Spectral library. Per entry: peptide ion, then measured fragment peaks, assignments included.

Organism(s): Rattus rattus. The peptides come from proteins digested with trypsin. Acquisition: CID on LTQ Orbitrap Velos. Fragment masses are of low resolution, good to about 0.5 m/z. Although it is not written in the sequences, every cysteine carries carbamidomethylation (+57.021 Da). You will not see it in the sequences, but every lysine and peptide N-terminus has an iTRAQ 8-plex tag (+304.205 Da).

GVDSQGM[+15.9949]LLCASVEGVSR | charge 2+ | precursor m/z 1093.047
• 1061.38 — 1000;
• 576.35 — 190 "b3";
• 1062.10 — 189;
• 1545.74 — 116;
• 1546.72 — 114;
• 1817.92 — 92;
• 1610.72 — 84 "y15 isotope";
• 1609.70 — 83 "y15";
• 964.51 — 76 "y9";
• 1052.45 — 71;
• 1816.95 — 71;
• 418.26 — 62 "y4";
• 965.51 — 46 "y9 isotope";
• 804.51 — 41 "y8";
• 1547.71 — 39;
• 791.50 — 39 "b5";
• 1661.75 — 37;
• 1881.87 — 36;
• 1044.44 — 35;
• 733.44 — 35 "y7";
• 362.30 — 35 "b1";
• 1880.94 — 34;
• 461.32 — 34 "b2";
• 931.53 — 33;
• 1660.72 — 32;
• 577.33 — 32 "b3 isotope";
• 547.25 — 31 "y5";
• 1331.62 — 30;
• 1703.95 — 30;
• 1818.92 — 30;
• 1394.67 — 29 "y13";
• 1330.66 — 29;
• 1221.67 — 29 "b9";
• 1191.70 — 28;
• 1611.70 — 28;
• 1190.77 — 27 "y11";
• 1157.73 — 27;
• 1725.77 — 25;
• 1767.88 — 24 "b14";
• 1882.86 — 23
Posterior probability: 99%

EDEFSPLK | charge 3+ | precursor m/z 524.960
• 331.41 — 1000 "y3^2+";
• 451.40 — 655 "y1";
• 661.52 — 564 "y3";
• 912.51 — 483 "b5";
• 456.88 — 440 "b5^2+";
• 374.95 — 305 "y4^2+";
• 825.51 — 298 "b4";
• 564.41 — 267 "y2";
• 678.42 — 264 "b3";
• 496.33 — 223 "b6-18^2+";
• 913.52 — 170 "b5 isotope";
• 662.49 — 143 "y3 isotope";
• 894.50 — 129 "b5-18";
• 482.52 — 117;
• 561.65 — 116 "y7-18^2+ or b7^2+";
• 447.72 — 96;
• 826.48 — 83 "b4 isotope";
• 452.39 — 82 "y1 isotope";
• 442.95 — 82;
• 413.41 — 68 "b4^2+";
• 748.60 — 67 "y4";
• 549.42 — 66 "b2";
• 448.42 — 59;
• 562.37 — 50;
• 677.59 — 50;
• 183.12 — 49;
• 749.50 — 49;
• 365.90 — 48 "y4-18^2+";
• 660.56 — 44;
• 434.34 — 44;
• 497.34 — 41;
• 439.29 — 41;
• 679.41 — 37 "b3 isotope";
• 433.58 — 36;
• 895.47 — 34 "b5-18 isotope";
• 565.42 — 34 "y2 isotope";
• 911.63 — 32;
• 580.39 — 32;
• 450.32 — 31;
• 463.35 — 31
Posterior probability: 99%

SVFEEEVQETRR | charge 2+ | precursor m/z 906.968
• 1638.78 — 1000 "b11";
• 876.82 — 948;
• 1639.78 — 887 "b11 isotope";
• 767.53 — 803 "b4";
• 868.31 — 764;
• 1025.57 — 690 "b6";
• 828.87 — 677;
• 875.77 — 659;
• 788.61 — 553 "y6";
• 820.17 — 504 "b11^2+";
• 1508.72 — 495;
• 874.76 — 474;
• 1491.72 — 451;
• 1381.68 — 447 "b9";
• 1353.75 — 393;
• 374.31 — 387;
• 1509.80 — 387;
• 1124.63 — 375 "b7";
• 1046.57 — 365 "y8";
• 1352.63 — 365;
• 829.59 — 363;
• 392.24 — 360 "b1";
• 638.45 — 359 "b3";
• 473.37 — 338 "b2-18";
• 1656.88 — 337;
• 1029.60 — 334;
• 1252.65 — 327 "b8";
• 797.86 — 325;
• 491.45 — 323 "b2";
• 877.56 — 312;
• 872.57 — 311;
• 1026.55 — 308 "b6 isotope";
• 789.57 — 306 "y6 isotope";
• 1594.87 — 303;
• 863.63 — 285;
• 1448.72 — 268;
• 857.53 — 260;
• 1305.61 — 255 "y10-17";
• 1449.66 — 233;
• 665.22 — 232
Posterior probability: 99%

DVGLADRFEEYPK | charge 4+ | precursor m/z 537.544
• 719.16 — 1000 "b10^2+";
• 800.73 — 779 "b11^2+";
• 548.42 — 555 "y2";
• 274.87 — 463 "y2^2+";
• 451.41 — 130 "y1";
• 801.50 — 122;
• 719.99 — 120;
• 549.39 — 106 "y2 isotope";
• 505.08 — 89;
• 281.14 — 88;
• 504.19 — 80;
• 282.15 — 78;
• 654.48 — 60 "b9^2+";
• 283.17 — 53;
• 730.17 — 41 "y9^2+";
• 576.42 — 40 "b3";
• 356.33 — 36 "y3^2+";
• 660.44 — 32;
• 547.48 — 30;
• 420.39 — 22 "b1";
• 590.04 — 22 "b8^2+";
• 694.63 — 21;
• 452.42 — 21 "y1 isotope";
• 479.79 — 21;
• 689.47 — 19;
• 380.80 — 18;
• 201.25 — 17;
• 503.39 — 16;
• 603.26 — 15;
• 416.17 — 15;
• 467.42 — 13;
• 437.00 — 12;
• 550.46 — 12;
• 219.25 — 12;
• 677.47 — 12;
• 791.78 — 12;
• 802.18 — 12;
• 345.24 — 12;
• 374.82 — 11;
• 489.20 — 11
Posterior probability: 99%